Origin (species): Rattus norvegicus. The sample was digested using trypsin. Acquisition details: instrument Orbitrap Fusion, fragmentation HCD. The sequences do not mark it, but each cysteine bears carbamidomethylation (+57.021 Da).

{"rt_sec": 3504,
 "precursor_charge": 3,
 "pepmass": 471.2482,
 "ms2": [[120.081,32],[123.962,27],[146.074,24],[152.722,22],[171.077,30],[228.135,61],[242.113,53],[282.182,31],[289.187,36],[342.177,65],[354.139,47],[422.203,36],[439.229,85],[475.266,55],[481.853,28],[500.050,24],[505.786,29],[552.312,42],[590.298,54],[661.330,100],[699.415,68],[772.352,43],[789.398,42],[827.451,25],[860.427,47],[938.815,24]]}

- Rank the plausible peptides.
  1. INNPLAQADWAAK | confident

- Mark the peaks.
  289.187 is y3 | 475.266 is y4 | 590.298 is y5 | 661.330 is y6 | 860.427 is y8 | 228.135 is b2 | 342.177 is b3 | 439.229 is b4 | 552.312 is b5 | 422.203 is b4-NH3 | 282.182 is internal PLA

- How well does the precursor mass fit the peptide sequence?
  The calculated m/z equals 471.2491; accordingly, the error equals -2.0 ppm.

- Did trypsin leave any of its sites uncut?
  Zero.